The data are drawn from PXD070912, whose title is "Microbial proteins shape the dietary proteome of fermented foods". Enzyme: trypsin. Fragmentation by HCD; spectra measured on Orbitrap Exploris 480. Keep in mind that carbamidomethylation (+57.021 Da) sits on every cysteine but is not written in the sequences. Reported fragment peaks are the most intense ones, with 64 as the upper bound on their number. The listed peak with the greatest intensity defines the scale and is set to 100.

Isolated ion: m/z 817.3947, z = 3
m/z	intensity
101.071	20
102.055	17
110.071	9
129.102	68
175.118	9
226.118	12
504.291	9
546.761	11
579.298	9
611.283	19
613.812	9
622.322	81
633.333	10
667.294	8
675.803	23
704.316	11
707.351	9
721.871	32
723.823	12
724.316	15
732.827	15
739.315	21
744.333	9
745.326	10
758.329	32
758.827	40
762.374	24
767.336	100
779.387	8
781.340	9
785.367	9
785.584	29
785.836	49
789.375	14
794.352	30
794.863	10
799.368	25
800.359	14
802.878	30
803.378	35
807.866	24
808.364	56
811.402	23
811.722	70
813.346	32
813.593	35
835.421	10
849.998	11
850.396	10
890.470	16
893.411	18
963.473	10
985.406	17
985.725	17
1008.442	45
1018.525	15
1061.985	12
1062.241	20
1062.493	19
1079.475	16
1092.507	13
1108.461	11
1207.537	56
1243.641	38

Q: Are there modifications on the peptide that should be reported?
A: Yes: cyclisation to pyroglutamate on the N-terminus.

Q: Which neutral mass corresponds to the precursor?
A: The calculation (m/z − 1.00728) × 3 returns 2449.162 Da.

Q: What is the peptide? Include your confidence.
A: (pyro)-QRESYFVDAQPQQKEEGSKGR, very strong, 99%

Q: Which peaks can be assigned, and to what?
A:
ion	m/z
Imm-Q	101.071
Imm-E	102.055
y(1)+	175.118
y(5)+	504.291
y(11)-NH3++	613.812
y(11)++	622.322
y(6)+	633.333
y(13)++	721.871
y(7)+	762.374
y(14)++	779.387
b(6)+	794.352
precursor-H2O+++	811.402
precursor-NH3+++	811.722
y(8)+	890.470
b(7)+	893.411
b(8)+	1008.442
y(9)+	1018.525
b(9)+	1079.475
b(10)+	1207.537
y(11)+	1243.641